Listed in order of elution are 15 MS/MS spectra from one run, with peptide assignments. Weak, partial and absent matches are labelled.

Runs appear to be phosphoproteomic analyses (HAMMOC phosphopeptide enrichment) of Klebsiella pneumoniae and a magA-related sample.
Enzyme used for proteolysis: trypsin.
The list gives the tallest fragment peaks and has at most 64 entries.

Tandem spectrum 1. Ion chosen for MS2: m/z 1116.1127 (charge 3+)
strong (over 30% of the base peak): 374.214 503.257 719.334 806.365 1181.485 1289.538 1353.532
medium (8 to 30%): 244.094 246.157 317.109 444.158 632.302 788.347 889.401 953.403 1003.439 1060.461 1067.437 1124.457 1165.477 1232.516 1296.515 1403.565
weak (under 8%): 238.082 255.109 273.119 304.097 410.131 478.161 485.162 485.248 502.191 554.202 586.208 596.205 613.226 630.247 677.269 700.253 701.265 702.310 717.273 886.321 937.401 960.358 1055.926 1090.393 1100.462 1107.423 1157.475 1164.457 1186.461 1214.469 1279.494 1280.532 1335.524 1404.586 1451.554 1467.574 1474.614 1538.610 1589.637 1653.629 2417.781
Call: NASNDQSGEGM[Oxidation]LGAGTGMDANGNGGNM[Oxidation]SSEEQAR
Estimated confidence: 65%
Runners-up: NASNDQSGEGMLGAGTGM[Oxidation]DANGNGGNM[Oxidation]SSEEQAR (25%)
The fragments leave the site open.
Neutral mass: 3345.316 Da
Ions assigned under the best match: y2 at 246.157 | y3 at 374.214 | y4 at 503.257 | y5 at 632.302 | y6 at 719.334 | y7 at 806.365 | y8 at 953.403 | y9 at 1067.437 | y10 at 1124.457 | y11 at 1181.485 | b3 at 273.119 | b5 at 502.191 | b6 at 630.247 | b7 at 717.273 | b10 at 960.358 | b11 at 1107.423 | y4-H2O at 485.248 | y6-NH3 at 702.310 | y7-H2O at 788.347 | y8-CH4SO at 889.401 | y9-CH4SO at 1003.439 | y10-CH4SO at 1060.461 | y11-NH3 at 1164.457 | y13-NH3 at 1335.524 | b3-H2O at 255.109 | b5-NH3 at 485.162 | b6-NH3 at 613.226 | b7-NH3 at 700.253 | b9-NH3 at 886.321 | b11-NH3 at 1090.393 | internal-DQ at 244.094 | internal-GMD at 304.097 | internal-SND at 317.109

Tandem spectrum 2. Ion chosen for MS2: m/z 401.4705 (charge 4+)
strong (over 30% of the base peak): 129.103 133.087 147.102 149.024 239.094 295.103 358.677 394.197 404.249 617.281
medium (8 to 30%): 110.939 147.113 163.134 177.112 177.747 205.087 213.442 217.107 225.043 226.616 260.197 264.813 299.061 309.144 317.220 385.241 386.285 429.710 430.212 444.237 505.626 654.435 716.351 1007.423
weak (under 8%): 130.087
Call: GVHEGHVAAEVISGLK
Estimated confidence: 99%
Runners-up: none in contention
Monoisotopic mass: 1601.8526 Da | Intensity explained: 46% | Bonds covered: 8 of 15 | Neutral mass: 1601.853 Da | Order not fixed by the main ion series: G1-H6, E10-I12
Ions assigned: y1 at 147.113 | y2 at 260.197 | y3 at 317.220 | y4 at 404.249 | b6 at 617.281 | b6^2+ at 309.144 | b7 at 716.351 | b7^2+ at 358.677 | b8^2+ at 394.197 | b9^2+ at 429.710 | y1-NH3 at 130.087 | a2 at 129.103 | b9^2+ isotope at 430.212

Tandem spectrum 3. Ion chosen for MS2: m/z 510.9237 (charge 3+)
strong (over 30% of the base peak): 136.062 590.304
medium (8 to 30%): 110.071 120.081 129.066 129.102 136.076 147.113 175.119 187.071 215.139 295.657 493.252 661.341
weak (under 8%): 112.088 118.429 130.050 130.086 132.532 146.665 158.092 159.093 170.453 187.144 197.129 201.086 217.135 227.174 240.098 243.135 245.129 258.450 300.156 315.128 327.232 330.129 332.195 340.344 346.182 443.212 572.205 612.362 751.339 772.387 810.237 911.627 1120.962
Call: IEEALGEQAPFNGR
Estimated confidence: 99%
Runners-up: none in contention
Monoisotopic mass: 1529.7474 Da | Intensity explained: 58% | Bonds covered: 7 of 13 | Neutral mass: 1529.749 Da | Order not fixed by the main ion series: I1-E2, E3-A4, L5-Q8, N12-G13
Ions assigned: y1 at 175.119 | y3 at 346.182 | y4 at 493.252 | y5 at 590.304 | y5^2+ at 295.657 | y6 at 661.341 | b2 at 243.135 | b4 at 443.212 | y1-NH3 at 158.092 | a2 at 215.139 | internal-GE at 187.071 | internal-EA at 201.086 | internal-PF-CO at 217.135 | internal-PF at 245.129 | internal-LGE at 300.156 | internal-GEQ at 315.128 | internal-EEA at 330.129 | imm R-NH3 at 112.088 | imm F at 120.081

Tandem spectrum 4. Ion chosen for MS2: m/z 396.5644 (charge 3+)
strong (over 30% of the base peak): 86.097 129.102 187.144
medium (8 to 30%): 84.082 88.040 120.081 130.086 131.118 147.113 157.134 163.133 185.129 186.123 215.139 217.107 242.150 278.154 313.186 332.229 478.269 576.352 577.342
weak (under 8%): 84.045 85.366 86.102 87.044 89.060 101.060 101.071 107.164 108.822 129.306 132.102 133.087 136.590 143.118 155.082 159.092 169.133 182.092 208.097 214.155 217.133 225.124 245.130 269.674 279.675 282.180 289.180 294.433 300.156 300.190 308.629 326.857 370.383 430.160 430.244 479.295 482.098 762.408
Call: LQALADPFGKK
Estimated confidence: 99%
Runners-up: none in contention
Monoisotopic mass: 1186.6710 Da | Intensity explained: 47% | Bonds covered: 7 of 10 | Neutral mass: 1186.671 Da | Order not fixed by the main ion series: L1-Q2, A5-D6, G9-K10
Ions assigned: y1 at 147.113 | y3 at 332.229 | y4 at 479.295 | y5 at 576.352 | y7 at 762.408 | b2 at 242.150 | b3 at 313.186 | y1-H2O at 129.102 | y1-NH3 at 130.086 | b2-NH3 at 225.124 | a2 at 214.155 | internal-LAD at 300.156 | internal-PFGK at 430.244 | imm Q-NH3 at 84.045 | imm K-NH3 at 84.082 | imm L/I at 86.097 | imm D at 88.040 | imm Q at 101.071 | imm F at 120.081

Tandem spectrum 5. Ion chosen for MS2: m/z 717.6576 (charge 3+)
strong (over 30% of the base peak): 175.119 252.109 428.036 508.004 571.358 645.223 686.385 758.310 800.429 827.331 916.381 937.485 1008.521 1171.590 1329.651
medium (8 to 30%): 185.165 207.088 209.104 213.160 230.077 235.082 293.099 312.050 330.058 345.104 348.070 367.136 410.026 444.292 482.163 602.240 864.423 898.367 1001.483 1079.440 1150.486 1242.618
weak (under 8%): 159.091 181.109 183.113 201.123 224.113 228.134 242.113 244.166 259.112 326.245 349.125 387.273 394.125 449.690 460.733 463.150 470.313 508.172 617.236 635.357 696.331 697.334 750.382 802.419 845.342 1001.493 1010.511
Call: HNDDYLSAYAHNDTM[Oxidation]LVR
Estimated confidence: 99%
Runners-up: none in contention
Monoisotopic mass: 2149.9487 Da | Intensity explained: 71% | Bonds covered: 14 of 17 | Neutral mass: 2149.951 Da | Order not fixed by the main ion series: H1-N2, T14-M15, L16-V17
Ions assigned: y1 at 175.119 | y3 at 387.273 | y5 at 635.357 | y6 at 750.382 | y7 at 864.423 | y8 at 1001.483 | y12^2+ at 697.334 | b2 at 252.109 | b3 at 367.136 | b4 at 482.163 | b5 at 645.223 | b6 at 758.310 | b7 at 845.342 | b8 at 916.381 | b9 at 1079.440 | b10 at 1150.486 | y5-CH4SO at 571.358 | y6-CH4SO at 686.385 | y7-CH4SO at 800.429 | y8-CH4SO at 937.485 | y9-CH4SO at 1008.521 | y10-CH4SO at 1171.590 | y11-CH4SO at 1242.618 | y12-CH4SO at 1329.651 | b2-NH3 at 235.082 | b3-H2O at 349.125 | b7-H2O at 827.331 | b8-H2O at 898.367 | b8-H2O^2+ at 449.690 | a2 at 224.113 | a5 at 617.236 | internal-NDD at 345.104 | internal-DDY at 394.125

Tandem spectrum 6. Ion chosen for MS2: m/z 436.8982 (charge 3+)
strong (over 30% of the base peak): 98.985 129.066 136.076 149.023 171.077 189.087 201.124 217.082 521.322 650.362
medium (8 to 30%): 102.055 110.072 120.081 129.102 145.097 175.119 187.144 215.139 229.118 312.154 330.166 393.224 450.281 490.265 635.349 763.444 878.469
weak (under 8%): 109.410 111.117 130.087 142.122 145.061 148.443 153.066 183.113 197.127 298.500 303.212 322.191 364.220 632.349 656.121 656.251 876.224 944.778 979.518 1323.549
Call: TDITDLEAFRK
Estimated confidence: 99%
Runners-up: none in contention
Monoisotopic mass: 1307.6721 Da | Intensity explained: 61% | Bonds covered: 8 of 10 | Neutral mass: 1307.673 Da | Order not fixed by the main ion series: T1-D2, R10-K11
Ions assigned: y2 at 303.212 | y3 at 450.281 | y4 at 521.322 | y5 at 650.362 | y6 at 763.444 | y7 at 878.469 | y8 at 979.518 | y8^2+ at 490.265 | b2 at 217.082 | b3 at 330.166 | y1-H2O at 129.102 | y1-NH3 at 130.087 | y5-H2O at 632.349 | b3-H2O at 312.154 | a2 at 189.087 | internal-IT-CO at 187.144 | internal-IT-H2O at 197.127 | internal-DI-CO at 201.124 | internal-IT at 215.139 | internal-DI at 229.118 | imm E at 102.055 | imm F at 120.081

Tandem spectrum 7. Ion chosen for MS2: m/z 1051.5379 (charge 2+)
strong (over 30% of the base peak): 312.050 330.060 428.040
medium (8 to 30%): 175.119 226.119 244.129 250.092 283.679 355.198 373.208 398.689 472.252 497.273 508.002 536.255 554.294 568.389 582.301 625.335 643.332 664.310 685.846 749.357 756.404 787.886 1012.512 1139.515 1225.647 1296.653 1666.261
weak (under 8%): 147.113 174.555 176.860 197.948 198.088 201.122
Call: SLATAAGAVAGGVAGQGVQGAM[Oxidation]NK
Estimated confidence: 90%
Runners-up: none in contention
Monoisotopic mass: 2101.0586 Da | Intensity explained: 30% | Bonds covered: 6 of 23 | Neutral mass: 2101.061 Da | Order not fixed by the main ion series: S1-L2, A3-T4, A5-A8, V9-V18, G20-N23
Ions assigned: y1 at 147.113 | y5 at 536.255 | y6 at 664.310 | b2 at 201.122 | b4 at 373.208 | b8 at 643.332 | y2-NH3 at 244.129 | y5-CH4SO at 472.252 | y8-CH4SO at 756.404 | y11-CH4SO at 1012.512 | b4-H2O at 355.198 | b6-H2O at 497.273 | b7-H2O at 554.294 | b8-H2O at 625.335

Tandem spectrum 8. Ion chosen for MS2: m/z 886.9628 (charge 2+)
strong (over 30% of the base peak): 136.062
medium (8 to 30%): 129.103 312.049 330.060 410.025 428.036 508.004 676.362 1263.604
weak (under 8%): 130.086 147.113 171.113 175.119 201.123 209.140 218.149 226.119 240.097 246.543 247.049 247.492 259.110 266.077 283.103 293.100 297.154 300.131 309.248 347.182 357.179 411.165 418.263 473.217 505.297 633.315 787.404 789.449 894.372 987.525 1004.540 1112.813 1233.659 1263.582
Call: NGQQLDLNTLGNSSLAK
Estimated confidence: 90%
Runners-up: none in contention
Monoisotopic mass: 1771.9064 Da | Intensity explained: 16% | Bonds covered: 8 of 16 | Neutral mass: 1771.911 Da | Order not fixed by the main ion series: N1-Q3, Q4-L7, N8-T9, G11-N12, S14-L15
Ions assigned: y1 at 147.113 | y2 at 218.149 | y4 at 418.263 | y5 at 505.297 | y7 at 676.362 | y8 at 789.449 | y10 at 1004.540 | b3 at 300.131 | y1-H2O at 129.103 | y1-NH3 at 130.086 | y2-NH3 at 201.123 | y10-NH3 at 987.525 | b3-NH3 at 283.103 | b4-NH3 at 411.165

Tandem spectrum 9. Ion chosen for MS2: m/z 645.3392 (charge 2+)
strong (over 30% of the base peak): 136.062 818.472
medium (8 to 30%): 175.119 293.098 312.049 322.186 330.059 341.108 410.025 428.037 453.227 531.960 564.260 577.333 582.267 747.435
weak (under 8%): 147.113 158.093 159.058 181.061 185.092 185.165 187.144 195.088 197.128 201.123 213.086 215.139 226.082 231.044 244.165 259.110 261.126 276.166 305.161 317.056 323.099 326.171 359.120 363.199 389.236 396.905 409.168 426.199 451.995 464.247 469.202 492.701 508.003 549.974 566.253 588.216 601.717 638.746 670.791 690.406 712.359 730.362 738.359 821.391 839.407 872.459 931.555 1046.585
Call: ENDIAGILTSTR
Estimated confidence: 99%
Runners-up: none in contention
Monoisotopic mass: 1288.6623 Da | Intensity explained: 28% | Bonds covered: 9 of 11 | Neutral mass: 1288.664 Da | Order not fixed by the main ion series: E1-N2, G6-I7
Ions assigned: y1 at 175.119 | y2 at 276.166 | y3 at 363.199 | y4 at 464.247 | y5 at 577.333 | y7 at 747.435 | y8 at 818.472 | y9 at 931.555 | y10 at 1046.585 | b3 at 359.120 | y1-NH3 at 158.093 | b2-H2O at 226.082 | b3-H2O at 341.108

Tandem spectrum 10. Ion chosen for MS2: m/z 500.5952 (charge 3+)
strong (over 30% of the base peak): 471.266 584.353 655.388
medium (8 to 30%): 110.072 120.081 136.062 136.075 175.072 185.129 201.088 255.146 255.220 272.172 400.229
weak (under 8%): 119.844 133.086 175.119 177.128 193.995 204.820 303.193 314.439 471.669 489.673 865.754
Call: DSSEAELLALAQPR
Estimated confidence: 90%
Runners-up: none in contention
Monoisotopic mass: 1498.7627 Da | Intensity explained: 73% | Bonds covered: 6 of 13 | Neutral mass: 1498.764 Da | Order not fixed by the main ion series: D1-L8
Ions assigned: y1 at 175.119 | y2 at 272.172 | y3 at 400.229 | y4 at 471.266 | y5 at 584.353 | y6 at 655.388 | y2-NH3 at 255.146 | a2 at 175.072 | internal-LA at 185.129 | internal-EA at 201.088

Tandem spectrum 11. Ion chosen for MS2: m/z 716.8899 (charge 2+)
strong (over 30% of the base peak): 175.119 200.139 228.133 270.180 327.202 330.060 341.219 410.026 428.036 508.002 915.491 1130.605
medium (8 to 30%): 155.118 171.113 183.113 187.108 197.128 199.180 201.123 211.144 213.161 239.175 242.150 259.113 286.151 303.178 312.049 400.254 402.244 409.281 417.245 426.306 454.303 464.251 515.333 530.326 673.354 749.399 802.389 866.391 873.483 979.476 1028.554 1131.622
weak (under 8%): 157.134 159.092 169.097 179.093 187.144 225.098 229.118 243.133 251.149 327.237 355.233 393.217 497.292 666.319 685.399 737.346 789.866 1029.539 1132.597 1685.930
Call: GLVALIEASDAM[Oxidation]VK
Estimated confidence: 99%
Runners-up: none in contention
Monoisotopic mass: 1431.7643 Da | Intensity explained: 21% | Bonds covered: 9 of 13 | Neutral mass: 1431.765 Da | Order not fixed by the main ion series: G1-L2, S9-D10, M12-K14
Ions assigned: y3 at 393.217 | y4 at 464.251 | y6 at 666.319 | y7 at 737.346 | y8 at 866.391 | y9 at 979.476 | b2 at 171.113 | b3 at 270.180 | b4 at 341.219 | b5 at 454.303 | y4-CH4SO at 400.254 | y7-CH4SO at 673.354 | y8-CH4SO at 802.389 | a5 at 426.306

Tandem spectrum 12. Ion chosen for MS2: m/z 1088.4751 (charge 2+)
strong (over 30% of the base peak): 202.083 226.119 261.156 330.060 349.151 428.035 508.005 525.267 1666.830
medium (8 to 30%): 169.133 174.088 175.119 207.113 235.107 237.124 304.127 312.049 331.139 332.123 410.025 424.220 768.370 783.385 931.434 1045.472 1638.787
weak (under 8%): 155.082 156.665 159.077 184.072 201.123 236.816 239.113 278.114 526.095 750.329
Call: NSFSANDFTFNYGWTYNK
Estimated confidence: 90%
Runners-up: none in contention
Monoisotopic mass: 2174.9334 Da | Intensity explained: 45% | Bonds covered: 8 of 17 | Neutral mass: 2174.936 Da | Order not fixed by the main ion series: N1-S2, S4-F10, G13-W14, N17-K18
Ions assigned: y2 at 261.156 | y3 at 424.220 | y4 at 525.267 | y6 at 768.370 | y7 at 931.434 | y8 at 1045.472 | b2 at 202.083 | b3 at 349.151 | b2-H2O at 184.072 | b3-H2O at 331.139 | b3-NH3 at 332.123 | a2 at 174.088 | internal-SA at 159.077 | internal-SF-CO at 207.113 | internal-SF at 235.107 | internal-NY at 278.114

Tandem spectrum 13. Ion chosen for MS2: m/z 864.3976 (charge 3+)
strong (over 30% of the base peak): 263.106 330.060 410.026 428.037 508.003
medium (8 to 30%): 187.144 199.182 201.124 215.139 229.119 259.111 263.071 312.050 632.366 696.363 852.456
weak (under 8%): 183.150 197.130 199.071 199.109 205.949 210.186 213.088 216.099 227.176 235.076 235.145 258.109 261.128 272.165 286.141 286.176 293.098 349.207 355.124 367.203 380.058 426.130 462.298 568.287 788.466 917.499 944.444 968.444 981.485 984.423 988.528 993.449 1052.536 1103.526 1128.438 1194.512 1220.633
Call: NTQTGNWQAYDM[Oxidation]IAEGVSM[Oxidation]ITTK
Estimated confidence: 90%
Runners-up: none in contention
Monoisotopic mass: 2590.1680 Da | Intensity explained: 14% | Bonds covered: 7 of 22 | Neutral mass: 2590.171 Da | Order not fixed by the main ion series: N1-T2, Q3-I13, G16-V17, S18-M19, T21-K23
Ions assigned: y3 at 349.207 | y4 at 462.298 | y6 at 696.363 | y8 at 852.456 | y9 at 981.485 | y10 at 1052.536 | b2 at 216.099 | y6-CH4SO at 632.366 | y9-CH4SO at 917.499 | b2-NH3 at 199.071 | b9-NH3 at 984.423

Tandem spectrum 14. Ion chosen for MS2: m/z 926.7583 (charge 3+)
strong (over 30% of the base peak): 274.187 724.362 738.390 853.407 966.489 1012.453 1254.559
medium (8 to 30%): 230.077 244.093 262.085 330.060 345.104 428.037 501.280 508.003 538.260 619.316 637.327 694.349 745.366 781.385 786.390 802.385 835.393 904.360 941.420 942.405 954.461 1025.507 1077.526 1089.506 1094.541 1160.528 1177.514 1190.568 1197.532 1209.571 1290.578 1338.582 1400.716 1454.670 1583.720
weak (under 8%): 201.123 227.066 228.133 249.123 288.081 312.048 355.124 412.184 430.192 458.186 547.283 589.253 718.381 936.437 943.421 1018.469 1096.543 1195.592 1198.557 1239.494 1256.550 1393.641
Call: DDGGLAETVSHIESIGGQAC[Carbamidomethyl]SFTGDVR
Estimated confidence: 99%
Runners-up: none in contention
Monoisotopic mass: 2777.2563 Da | Intensity explained: 31% | Bonds covered: 13 of 26 | Neutral mass: 2777.253 Da | Order not fixed by the main ion series: D1-G3, A6-I12, S14-I15, G17-Q18, T23-D25, V26-R27
Ions assigned: y2 at 274.187 | y5 at 547.283 | y6 at 694.349 | y7 at 781.385 | y8 at 941.420 | y9 at 1012.453 | y11 at 1197.532 | y12 at 1254.559 | y14 at 1454.670 | y15 at 1583.720 | b3 at 288.081 | b4 at 345.104 | b5 at 458.186 | a5 at 430.192 | internal-GGL at 228.133 | internal-DGG at 230.077

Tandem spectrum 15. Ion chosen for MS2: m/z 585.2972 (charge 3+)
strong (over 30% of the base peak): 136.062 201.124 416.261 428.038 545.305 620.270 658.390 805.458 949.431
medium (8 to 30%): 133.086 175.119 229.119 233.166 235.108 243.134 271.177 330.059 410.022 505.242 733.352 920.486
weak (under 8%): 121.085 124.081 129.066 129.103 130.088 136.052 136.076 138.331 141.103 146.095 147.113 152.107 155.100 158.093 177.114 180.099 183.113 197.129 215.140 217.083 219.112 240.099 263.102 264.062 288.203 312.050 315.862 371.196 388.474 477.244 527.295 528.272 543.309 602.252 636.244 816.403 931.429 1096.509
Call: KGDGFDLTDFLEQLR
Estimated confidence: 99%
Runners-up: none in contention
Monoisotopic mass: 1752.8683 Da | Intensity explained: 67% | Bonds covered: 10 of 14 | Neutral mass: 1752.870 Da | Order not fixed by the main ion series: K1-F5
Ions assigned: y1 at 175.119 | y2 at 288.203 | y3 at 416.261 | y4 at 545.305 | y5 at 658.390 | y6 at 805.458 | y7 at 920.486 | b5 at 505.242 | b6 at 620.270 | b7 at 733.352 | b9 at 949.431 | y1-NH3 at 158.093 | y2-NH3 at 271.177 | y4-H2O at 527.295 | b6-H2O at 602.252 | a5 at 477.244 | internal-LT-H2O at 197.129 | internal-DL-CO at 201.124 | internal-LT at 215.140 | internal-TD at 217.083 | internal-DL at 229.119 | internal-FD-CO at 235.108 | internal-LE at 243.134 | internal-FD at 263.102 | internal-LEQ at 371.196